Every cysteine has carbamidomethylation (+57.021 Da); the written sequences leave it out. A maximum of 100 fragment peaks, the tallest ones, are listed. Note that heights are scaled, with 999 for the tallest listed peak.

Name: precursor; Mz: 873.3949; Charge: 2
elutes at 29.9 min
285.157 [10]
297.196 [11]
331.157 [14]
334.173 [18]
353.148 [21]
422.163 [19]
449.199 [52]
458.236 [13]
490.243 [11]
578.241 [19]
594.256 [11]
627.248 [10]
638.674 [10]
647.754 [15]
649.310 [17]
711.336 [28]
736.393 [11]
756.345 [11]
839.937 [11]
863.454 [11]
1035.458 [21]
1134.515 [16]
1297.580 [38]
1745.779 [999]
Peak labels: {"y4": 578.241, "y8": 1035.458, "y9 +V": 1134.515, "y12^2 +VDY": 756.345, "b3 +SFV": 334.173, "b4 +D": 449.199, "b6 +YV": 711.336, "b11": 1297.580, "b11^2": 649.310, "b5-H2O": 594.256, "precursor": 1745.779}
ID: SFVDYVVDKDECNR
Certainty: 99%
Elemental formula: C74H112N20O27S; Monoisotopic mass: 1744.7726 Da; Bond coverage: 7 of 13; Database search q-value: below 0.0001; Precursor neutral mass: 1744.775 Da; Peptide ends: one end was not made by the enzyme; Stretches of unproven order: S1-F2, V7-D10, C12-R14

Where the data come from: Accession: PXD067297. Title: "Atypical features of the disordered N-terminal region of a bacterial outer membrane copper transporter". The sample is from Caulobacter vibrioides NA1000. Digestion protease: trypsin. Mass spectrometer: timsTOF Pro.